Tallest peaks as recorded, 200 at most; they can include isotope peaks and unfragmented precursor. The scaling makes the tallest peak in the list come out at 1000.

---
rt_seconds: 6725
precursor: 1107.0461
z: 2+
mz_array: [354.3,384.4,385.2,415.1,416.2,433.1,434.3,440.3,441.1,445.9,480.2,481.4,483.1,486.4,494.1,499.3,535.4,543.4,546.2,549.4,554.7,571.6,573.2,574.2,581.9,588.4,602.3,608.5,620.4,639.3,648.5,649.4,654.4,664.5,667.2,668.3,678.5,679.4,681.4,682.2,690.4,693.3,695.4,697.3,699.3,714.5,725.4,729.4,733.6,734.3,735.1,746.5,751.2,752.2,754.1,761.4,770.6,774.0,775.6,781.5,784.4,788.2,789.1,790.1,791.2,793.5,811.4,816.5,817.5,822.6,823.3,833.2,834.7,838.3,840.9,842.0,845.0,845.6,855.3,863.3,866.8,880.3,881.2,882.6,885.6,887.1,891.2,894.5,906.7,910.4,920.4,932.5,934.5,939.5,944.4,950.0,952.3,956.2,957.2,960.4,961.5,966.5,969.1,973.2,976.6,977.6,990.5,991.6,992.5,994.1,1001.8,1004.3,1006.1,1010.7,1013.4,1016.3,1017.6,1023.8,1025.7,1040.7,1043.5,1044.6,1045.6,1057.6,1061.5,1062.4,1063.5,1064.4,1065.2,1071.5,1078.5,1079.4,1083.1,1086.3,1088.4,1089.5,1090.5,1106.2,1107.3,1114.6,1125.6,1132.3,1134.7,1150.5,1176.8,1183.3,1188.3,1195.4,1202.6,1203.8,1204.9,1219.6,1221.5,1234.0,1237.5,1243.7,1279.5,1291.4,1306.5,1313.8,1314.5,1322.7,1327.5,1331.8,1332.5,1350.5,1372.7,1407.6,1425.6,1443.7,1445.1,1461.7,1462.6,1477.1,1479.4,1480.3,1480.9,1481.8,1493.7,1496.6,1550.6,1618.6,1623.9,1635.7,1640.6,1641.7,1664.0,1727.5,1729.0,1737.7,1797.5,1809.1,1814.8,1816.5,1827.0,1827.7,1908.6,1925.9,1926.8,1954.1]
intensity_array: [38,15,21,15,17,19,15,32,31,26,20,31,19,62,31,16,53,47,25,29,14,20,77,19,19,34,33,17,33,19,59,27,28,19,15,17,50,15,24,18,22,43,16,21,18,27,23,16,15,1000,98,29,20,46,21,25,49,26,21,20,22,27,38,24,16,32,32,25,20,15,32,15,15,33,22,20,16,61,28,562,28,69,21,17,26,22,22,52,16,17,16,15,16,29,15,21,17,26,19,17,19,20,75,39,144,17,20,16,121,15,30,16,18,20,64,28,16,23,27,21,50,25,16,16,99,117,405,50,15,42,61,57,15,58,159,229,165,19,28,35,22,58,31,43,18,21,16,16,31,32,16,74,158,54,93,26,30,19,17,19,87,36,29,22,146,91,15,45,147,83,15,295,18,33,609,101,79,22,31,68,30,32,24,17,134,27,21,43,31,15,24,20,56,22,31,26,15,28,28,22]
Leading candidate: DLAVSSGSACTSASLEPSYVLR
Confidence in the match: 99%
Cleavages seen: 12 of 21 | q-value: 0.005 | From protein: Cysteine desulfurase IscS (iscS, P0A6B9) | Precursor neutral mass: 2212.078 Da | Order taken from the database: D1-V4, G7-S8, P17-V20, L21-R22
Peak identities: 573.2 (b6), 574.2 (b6 iso1), 734.3 (y6), 735.1 (y6 iso1), 788.2 (b9), 863.3 (y7), 891.2 (b10), 976.6 (y8), 977.6 (y8 iso1), 992.5 (b11), 1061.5 (b12-H2O), 1063.5 (y9), 1064.4 (y9 iso1), 1079.4 (b12), 1132.3 (b13-H2O), 1134.7 (y10), 1150.5 (b13), 1221.5 (y11), 1237.5 (b14), 1322.7 (y12), 1332.5 (b15-H2O), 1350.5 (b15), 1407.6 (y13-H2O), 1425.6 (y13), 1461.7 (b16-H2O), 1462.6 (b16-H2O iso1), 1479.4 (b16), 1480.3 (b16 iso1), 1496.6 (y14), 1640.6 (y16), 1641.7 (y16 iso1), 1814.8 (y18), 1925.9 (b20), 1926.8 (b20 iso1)

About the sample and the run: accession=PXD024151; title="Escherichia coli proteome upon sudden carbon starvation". This sample is of Escherichia coli origin. The sample: material: cells. The digest was prepared with trypsin. Data were collected with CID fragmentation on LTQ Orbitrap Elite. Low-resolution MS/MS; allow 0.5 m/z on fragment masses.